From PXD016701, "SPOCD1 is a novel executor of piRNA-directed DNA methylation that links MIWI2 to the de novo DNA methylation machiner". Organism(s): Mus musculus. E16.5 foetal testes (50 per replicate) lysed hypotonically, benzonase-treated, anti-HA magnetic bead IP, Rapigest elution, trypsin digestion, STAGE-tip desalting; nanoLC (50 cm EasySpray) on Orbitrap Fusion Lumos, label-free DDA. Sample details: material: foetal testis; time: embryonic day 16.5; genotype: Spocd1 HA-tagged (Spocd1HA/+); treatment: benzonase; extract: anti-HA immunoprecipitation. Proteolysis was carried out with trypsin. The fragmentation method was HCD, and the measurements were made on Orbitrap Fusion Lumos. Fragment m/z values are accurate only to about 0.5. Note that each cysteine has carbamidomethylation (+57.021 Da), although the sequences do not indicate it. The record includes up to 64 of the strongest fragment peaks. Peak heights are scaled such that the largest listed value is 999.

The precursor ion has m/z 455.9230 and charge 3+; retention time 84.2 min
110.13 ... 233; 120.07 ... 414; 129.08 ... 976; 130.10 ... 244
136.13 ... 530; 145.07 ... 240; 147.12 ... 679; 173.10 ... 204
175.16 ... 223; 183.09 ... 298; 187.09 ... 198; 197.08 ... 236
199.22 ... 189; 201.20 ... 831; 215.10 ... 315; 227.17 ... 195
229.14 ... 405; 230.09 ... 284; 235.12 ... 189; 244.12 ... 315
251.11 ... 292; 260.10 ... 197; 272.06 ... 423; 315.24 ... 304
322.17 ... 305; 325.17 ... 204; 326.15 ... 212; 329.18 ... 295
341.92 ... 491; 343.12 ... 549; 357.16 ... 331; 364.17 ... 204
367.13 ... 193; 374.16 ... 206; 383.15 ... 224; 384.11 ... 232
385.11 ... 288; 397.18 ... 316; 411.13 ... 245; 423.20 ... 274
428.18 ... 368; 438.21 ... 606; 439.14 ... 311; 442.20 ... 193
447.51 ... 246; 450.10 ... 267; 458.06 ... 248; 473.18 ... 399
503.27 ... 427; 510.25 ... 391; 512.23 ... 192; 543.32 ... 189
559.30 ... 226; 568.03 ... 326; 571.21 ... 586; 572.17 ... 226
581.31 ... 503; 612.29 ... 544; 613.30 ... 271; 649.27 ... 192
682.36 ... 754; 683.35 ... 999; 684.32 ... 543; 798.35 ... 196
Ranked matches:
1. LSAELPADRPAPK with an M+1 precursor | 85%
2. [Acetyl]-VRSGKNGDLHLK | 10%
Another sequence also explains some of the peaks.
PTMs: none
Molecular formula: C60H101N17O19
Theoretical neutral mass: 1363.7460 Da
Cleavages seen: 6 of 12
Precursor neutral mass: 1364.747 Da (M+1 peak)
Order not shown by the fragments: L1-A3, L5-A7, D8-P10
Fragment assignments, assuming the first:
y1-H2O 129.08
y1 147.12
a2 173.10
b2-H2O 183.09
b2 or b4++ 201.20
y2 244.12
b3 272.06
y3 315.24
y9+++ 322.17
b7++ 341.92
b4-H2O 383.15
b7 682.36
y6 683.35
y6 iso1 684.32